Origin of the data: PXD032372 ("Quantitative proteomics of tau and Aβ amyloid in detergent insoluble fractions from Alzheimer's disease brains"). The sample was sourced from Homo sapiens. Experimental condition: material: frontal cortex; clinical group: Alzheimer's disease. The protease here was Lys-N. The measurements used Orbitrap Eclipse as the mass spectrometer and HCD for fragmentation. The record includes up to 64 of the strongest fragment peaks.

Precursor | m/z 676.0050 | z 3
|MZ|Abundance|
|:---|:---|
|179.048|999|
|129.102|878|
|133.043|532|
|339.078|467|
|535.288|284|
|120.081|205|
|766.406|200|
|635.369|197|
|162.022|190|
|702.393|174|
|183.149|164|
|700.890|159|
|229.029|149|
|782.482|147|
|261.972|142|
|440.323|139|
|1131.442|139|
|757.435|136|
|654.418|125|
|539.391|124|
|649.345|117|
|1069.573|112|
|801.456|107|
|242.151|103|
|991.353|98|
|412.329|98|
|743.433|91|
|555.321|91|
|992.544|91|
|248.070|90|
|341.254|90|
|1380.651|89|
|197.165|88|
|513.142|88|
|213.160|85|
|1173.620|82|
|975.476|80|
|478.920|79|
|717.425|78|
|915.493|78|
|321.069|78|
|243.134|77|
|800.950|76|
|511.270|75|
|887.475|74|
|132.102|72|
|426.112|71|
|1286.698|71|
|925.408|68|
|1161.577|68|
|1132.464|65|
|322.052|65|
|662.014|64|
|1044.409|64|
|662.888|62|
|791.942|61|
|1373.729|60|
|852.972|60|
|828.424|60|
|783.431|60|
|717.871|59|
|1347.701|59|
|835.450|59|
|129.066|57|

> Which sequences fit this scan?
* KVLVVDQLSMRMLSSC[+57.0215]C[+57.0215] - 99%

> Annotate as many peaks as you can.
ion	m/z
imm C(cam)	133.043
y1	179.048
y2-H2O	321.069
y2	339.078
b3	341.254
a4	412.329
y3	426.112
b4	440.323
y4	513.142
b5	539.391
b11^2+	635.369
b6	654.418
b12^2+	700.890
b13^2+	757.435
b7	782.482
b14-H2O^2+	791.942
b14^2+	800.950
b14^2+ M+1	801.456
y8	1044.409
y9	1131.442